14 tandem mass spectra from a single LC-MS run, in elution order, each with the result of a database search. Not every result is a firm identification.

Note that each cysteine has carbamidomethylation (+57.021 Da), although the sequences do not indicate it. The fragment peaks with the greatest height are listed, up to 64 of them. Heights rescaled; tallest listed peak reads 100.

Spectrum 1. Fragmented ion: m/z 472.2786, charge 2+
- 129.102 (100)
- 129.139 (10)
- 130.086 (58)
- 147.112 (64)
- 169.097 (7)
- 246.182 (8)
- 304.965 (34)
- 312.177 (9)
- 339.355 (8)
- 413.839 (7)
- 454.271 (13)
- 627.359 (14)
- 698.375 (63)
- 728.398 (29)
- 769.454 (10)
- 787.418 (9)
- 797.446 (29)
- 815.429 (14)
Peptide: KDINNIVK (40%)
Ion assignments: 129.10 y1-H2O, 130.09 y1-NH3, 147.11 y1, 246.18 y2, 698.38 b6, 769.45 a7, 797.45 b7

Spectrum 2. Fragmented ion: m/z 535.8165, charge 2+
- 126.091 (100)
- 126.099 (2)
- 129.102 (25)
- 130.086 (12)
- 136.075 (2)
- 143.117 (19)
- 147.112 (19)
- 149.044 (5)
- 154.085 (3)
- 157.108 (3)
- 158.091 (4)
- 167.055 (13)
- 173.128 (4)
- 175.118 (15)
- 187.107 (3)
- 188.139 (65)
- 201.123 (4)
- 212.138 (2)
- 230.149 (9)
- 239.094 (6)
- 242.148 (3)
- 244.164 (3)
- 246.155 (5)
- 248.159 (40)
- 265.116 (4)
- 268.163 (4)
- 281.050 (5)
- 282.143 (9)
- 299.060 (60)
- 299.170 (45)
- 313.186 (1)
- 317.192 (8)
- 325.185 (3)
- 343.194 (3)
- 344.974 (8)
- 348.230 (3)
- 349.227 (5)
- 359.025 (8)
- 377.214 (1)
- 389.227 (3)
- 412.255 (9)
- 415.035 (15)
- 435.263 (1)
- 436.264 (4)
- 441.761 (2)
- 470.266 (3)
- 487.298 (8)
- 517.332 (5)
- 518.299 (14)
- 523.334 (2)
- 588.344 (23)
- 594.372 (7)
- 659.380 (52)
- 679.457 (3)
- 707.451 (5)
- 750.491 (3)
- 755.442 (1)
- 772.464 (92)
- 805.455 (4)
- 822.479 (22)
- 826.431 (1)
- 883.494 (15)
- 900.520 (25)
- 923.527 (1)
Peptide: no confident match

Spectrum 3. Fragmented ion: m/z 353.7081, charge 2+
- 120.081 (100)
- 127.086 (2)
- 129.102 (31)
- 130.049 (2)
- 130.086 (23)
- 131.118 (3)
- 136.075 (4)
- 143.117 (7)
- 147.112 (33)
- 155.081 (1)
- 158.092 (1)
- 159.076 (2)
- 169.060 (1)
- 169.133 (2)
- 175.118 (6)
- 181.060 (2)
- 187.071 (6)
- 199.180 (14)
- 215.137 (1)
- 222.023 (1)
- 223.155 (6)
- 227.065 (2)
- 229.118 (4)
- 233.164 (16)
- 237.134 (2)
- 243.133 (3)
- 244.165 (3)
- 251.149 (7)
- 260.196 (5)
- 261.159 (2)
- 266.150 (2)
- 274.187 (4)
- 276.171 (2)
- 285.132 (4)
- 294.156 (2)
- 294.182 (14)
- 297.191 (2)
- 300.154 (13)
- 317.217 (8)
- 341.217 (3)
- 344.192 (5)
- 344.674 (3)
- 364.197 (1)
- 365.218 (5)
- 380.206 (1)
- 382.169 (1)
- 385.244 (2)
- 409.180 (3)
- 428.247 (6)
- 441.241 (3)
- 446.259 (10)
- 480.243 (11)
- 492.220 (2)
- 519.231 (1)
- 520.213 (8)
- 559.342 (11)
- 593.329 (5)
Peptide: unassigned

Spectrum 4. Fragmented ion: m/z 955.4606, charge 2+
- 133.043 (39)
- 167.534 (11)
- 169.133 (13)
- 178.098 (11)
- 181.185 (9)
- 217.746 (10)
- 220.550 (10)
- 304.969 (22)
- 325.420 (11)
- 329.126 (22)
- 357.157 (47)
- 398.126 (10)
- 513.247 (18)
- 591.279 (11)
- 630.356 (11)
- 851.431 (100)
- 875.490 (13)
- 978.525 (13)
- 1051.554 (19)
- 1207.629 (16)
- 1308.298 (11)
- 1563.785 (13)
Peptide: VSCPVCGVSIPENHINK (90%)
PTMs: only the fixed ones
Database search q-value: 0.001
Species: Mus musculus
Ion assignments: 133.04 imm C(cam), 329.13 b3-H2O, 357.16 int(CPV), 513.25 int(PVCGV), 851.43 y7, 1051.55 y9, 1207.63 y11, 1563.79 y14

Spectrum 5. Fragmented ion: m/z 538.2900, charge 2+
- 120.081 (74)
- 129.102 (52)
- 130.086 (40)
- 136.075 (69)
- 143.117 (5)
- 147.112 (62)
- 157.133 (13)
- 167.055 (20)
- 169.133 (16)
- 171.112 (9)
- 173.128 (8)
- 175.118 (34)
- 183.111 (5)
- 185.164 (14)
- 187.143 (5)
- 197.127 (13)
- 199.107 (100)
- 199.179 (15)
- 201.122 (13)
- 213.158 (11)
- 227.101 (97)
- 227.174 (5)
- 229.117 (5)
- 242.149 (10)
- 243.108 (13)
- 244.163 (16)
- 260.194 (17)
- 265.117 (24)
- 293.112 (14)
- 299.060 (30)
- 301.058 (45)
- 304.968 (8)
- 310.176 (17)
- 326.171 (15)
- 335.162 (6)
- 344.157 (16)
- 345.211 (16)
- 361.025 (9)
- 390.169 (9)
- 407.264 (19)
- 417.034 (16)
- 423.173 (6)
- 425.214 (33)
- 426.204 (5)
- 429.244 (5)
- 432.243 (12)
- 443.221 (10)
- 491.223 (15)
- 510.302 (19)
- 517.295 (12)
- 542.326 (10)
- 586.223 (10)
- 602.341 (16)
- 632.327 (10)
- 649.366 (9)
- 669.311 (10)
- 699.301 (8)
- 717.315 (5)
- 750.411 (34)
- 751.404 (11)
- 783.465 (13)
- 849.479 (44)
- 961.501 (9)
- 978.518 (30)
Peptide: YELQLANPK (70%)
Ion assignments: 129.10 y1-H2O, 130.09 y1-NH3, 136.08 imm Y, 147.11 y1, 244.16 y2, 265.12 a2, 293.11 b2, 429.24 y4, 542.33 y5, 783.47 y7

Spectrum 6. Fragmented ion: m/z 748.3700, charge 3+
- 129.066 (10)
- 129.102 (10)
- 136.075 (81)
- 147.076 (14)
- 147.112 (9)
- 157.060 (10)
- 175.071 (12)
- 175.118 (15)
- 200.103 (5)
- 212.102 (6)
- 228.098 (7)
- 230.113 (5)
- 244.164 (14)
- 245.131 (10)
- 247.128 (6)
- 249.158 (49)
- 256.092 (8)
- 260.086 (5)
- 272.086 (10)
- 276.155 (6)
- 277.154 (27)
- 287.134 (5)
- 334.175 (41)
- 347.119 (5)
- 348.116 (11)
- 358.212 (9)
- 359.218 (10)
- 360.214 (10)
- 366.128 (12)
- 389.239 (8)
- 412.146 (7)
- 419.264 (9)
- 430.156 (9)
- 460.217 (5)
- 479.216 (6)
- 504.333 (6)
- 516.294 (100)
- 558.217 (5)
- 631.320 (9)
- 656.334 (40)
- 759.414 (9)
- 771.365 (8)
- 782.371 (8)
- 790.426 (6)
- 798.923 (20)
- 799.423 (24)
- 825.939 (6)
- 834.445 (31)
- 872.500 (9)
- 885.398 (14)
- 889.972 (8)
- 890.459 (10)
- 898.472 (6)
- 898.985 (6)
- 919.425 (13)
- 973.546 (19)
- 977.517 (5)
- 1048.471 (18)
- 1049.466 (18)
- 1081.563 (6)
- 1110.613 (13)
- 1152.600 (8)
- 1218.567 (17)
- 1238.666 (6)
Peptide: SSDGTQAGTSIQHTLKDPIMR (99%)
PTMs: none
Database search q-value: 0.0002
Ion assignments: 147.08 a2, 157.06 b2-H2O, 175.07 b2, 175.12 y1, 212.10 int(AGT-H2O), 230.11 int(AGT), 260.09 int(SDG), 272.09 b3-H2O, 287.13 int(GTQ), 347.12 b4, 430.16 b5-H2O, 516.29 y4, 558.22 b6-H2O, 631.32 y5, 759.41 y6, 790.43 y14-NH3++, 798.92 y14++, 799.42 y14++ M+1, 825.94 y15-NH3++, 834.45 y15++, 872.50 y7, 889.97 y16-NH3++, 898.47 y16++, 973.55 y8, 977.52 y18++, 1110.61 y9, 1238.67 y10

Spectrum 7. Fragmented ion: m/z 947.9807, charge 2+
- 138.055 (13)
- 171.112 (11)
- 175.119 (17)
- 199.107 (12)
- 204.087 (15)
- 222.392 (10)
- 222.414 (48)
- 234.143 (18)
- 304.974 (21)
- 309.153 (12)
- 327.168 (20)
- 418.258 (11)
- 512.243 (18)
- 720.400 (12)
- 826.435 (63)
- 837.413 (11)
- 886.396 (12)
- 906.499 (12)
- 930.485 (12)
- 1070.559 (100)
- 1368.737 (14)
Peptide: AEPTQNALPFPHSSAISK (90%)
PTMs: none
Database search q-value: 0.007
Species: Mus musculus
Ion assignments: 171.11 int(PT-CO), 199.11 int(PT), 234.14 y2, 418.26 y4, 512.24 int(PTQNA), 826.44 y8, 1070.56 y10, 1368.74 y13

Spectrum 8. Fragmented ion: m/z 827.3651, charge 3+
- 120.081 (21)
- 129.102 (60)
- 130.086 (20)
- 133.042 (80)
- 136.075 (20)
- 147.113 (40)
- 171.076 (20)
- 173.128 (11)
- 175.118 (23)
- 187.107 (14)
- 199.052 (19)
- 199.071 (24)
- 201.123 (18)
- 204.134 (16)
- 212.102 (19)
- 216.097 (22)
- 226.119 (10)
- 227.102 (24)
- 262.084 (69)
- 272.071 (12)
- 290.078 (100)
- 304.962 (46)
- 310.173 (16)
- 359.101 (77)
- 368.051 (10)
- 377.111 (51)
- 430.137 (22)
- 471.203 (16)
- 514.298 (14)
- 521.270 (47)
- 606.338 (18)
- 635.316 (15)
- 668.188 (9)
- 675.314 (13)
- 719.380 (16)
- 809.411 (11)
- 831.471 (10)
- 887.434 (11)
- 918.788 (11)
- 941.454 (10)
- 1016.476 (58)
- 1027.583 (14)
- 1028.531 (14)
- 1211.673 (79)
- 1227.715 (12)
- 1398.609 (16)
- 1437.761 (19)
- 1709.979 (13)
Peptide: not identified

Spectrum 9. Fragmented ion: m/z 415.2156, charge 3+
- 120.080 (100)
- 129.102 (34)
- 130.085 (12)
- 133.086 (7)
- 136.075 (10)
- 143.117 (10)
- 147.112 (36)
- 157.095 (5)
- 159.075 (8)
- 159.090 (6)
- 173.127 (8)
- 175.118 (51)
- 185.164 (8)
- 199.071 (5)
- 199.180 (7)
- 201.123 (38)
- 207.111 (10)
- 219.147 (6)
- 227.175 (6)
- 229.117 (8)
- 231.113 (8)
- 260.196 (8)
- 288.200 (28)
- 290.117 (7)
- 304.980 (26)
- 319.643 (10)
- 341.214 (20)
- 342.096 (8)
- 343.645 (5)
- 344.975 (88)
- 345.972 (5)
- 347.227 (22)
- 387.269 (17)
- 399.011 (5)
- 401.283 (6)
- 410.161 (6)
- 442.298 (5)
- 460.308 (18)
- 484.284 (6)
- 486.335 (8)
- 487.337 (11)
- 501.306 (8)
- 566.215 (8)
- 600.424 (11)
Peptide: no confident match

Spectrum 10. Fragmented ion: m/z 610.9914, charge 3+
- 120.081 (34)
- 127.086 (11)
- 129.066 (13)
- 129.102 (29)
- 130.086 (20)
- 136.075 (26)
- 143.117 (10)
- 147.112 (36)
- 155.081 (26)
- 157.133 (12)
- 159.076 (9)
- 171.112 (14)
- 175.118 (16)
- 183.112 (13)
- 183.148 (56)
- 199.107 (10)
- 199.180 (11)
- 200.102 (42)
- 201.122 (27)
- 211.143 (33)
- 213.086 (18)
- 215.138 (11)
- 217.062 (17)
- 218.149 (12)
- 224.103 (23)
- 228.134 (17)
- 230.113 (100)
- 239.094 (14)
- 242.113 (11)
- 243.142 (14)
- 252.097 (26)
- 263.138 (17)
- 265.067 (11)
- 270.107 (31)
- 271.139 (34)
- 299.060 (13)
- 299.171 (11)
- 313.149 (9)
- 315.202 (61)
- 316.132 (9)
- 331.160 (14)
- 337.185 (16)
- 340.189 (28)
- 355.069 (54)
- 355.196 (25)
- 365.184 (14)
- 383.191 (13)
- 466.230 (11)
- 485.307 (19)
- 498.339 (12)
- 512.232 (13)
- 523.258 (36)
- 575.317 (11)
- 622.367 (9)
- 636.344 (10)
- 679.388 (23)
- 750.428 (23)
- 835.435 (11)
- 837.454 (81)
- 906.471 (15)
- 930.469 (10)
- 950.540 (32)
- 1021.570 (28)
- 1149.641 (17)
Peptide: unassigned

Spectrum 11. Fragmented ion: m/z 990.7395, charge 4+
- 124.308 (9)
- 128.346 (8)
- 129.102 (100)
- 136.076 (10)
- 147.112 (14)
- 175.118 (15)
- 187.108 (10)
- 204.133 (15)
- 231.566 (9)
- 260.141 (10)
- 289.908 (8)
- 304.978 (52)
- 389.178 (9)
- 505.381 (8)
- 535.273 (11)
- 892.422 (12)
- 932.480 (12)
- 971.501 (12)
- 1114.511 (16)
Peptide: unassigned

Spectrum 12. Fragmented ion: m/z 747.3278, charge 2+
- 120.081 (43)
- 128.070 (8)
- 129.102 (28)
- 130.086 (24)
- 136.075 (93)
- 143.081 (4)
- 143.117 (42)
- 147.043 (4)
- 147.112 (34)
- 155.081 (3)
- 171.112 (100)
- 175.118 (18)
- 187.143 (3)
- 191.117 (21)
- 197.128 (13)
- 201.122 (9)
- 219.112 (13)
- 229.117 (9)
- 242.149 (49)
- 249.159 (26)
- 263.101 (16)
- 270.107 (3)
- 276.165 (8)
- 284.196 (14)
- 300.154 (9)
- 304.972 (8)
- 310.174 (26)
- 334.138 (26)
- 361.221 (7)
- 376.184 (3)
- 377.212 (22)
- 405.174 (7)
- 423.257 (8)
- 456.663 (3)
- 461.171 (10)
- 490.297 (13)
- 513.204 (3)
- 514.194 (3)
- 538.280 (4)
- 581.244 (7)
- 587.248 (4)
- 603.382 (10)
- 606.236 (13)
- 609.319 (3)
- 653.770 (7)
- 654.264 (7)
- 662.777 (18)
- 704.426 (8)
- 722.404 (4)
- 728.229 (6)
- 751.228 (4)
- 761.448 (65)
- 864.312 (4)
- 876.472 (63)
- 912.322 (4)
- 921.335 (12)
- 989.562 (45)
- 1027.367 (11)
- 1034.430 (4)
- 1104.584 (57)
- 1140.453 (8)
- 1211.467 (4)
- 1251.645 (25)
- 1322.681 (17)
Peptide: unidentified

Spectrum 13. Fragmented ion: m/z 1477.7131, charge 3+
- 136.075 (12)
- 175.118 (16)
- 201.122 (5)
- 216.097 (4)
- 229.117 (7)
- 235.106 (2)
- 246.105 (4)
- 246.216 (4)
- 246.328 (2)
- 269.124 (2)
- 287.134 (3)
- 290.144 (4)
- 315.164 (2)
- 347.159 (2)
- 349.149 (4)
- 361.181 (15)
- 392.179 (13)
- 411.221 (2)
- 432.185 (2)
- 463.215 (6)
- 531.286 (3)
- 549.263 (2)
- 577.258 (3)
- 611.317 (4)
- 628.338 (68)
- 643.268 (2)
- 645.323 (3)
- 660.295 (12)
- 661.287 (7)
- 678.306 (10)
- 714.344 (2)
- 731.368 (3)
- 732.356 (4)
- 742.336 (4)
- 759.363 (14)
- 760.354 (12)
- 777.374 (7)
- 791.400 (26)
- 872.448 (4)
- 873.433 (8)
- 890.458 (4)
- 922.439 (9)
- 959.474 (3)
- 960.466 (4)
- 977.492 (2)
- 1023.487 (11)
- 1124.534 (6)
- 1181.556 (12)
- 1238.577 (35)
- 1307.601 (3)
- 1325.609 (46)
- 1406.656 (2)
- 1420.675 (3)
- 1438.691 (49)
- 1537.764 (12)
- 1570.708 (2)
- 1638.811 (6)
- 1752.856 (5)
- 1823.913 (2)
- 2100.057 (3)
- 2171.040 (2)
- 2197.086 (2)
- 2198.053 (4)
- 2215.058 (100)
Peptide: no peptide assigned

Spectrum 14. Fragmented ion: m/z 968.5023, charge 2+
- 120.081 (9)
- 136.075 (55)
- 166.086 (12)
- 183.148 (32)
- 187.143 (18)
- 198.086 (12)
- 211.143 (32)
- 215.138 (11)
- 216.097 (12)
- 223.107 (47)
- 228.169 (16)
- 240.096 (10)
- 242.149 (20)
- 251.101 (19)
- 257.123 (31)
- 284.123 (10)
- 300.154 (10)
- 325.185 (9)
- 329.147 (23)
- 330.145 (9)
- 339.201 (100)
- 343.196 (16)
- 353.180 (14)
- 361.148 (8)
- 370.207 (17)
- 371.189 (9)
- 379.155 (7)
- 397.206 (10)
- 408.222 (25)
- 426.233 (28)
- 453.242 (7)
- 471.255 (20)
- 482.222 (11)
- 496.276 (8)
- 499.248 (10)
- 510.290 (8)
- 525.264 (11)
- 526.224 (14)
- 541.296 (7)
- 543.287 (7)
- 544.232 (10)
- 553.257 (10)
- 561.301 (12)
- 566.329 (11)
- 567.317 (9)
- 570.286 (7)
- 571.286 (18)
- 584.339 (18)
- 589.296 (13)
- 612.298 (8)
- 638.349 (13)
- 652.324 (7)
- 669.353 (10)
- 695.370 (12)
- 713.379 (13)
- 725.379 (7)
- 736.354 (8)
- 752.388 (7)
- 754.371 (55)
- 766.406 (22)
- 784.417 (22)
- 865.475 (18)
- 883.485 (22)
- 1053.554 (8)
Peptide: TIQQLEAVLGEPLQSYF (99%)
PTMs: none
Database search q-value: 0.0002
Species: Mus musculus
Ion assignments: 120.08 imm F, 136.08 imm Y, 166.09 y1, 187.14 a2, 215.14 b2, 284.12 int(GEP), 300.15 int(EAV), 325.19 b3-H2O, 329.15 y2, 339.20 int(PLQ), 343.20 b3, 353.18 int(QLE-H2O), 370.21 int(IQQ), 371.19 int(QLE), 397.21 int(LGEP), 426.23 int(PLQS), 453.24 b4-H2O, 471.26 b4, 499.25 int(QQLE), 526.22 y4-H2O, 544.23 y4, 566.33 b5-H2O, 567.32 b5-NH3, 584.34 b5, 589.30 int(PLQSY), 695.37 b6-H2O, 713.38 b6, 754.37 y6, 766.41 b7-H2O, 784.42 b7, 865.48 b8-H2O, 883.49 b8

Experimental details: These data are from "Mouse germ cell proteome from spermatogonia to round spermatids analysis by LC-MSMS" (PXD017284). In terms of species, the sample is from Mus musculus. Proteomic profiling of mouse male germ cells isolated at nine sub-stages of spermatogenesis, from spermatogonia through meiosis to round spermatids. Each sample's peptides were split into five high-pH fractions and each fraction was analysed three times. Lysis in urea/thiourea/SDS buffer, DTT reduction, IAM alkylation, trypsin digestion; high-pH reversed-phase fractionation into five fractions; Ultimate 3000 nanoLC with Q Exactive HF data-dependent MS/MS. Experimental condition: material: male germ cells; fraction: fraction 3. Cleaved with trypsin. Precursors were fragmented using HCD; instrument: Q Exactive HF.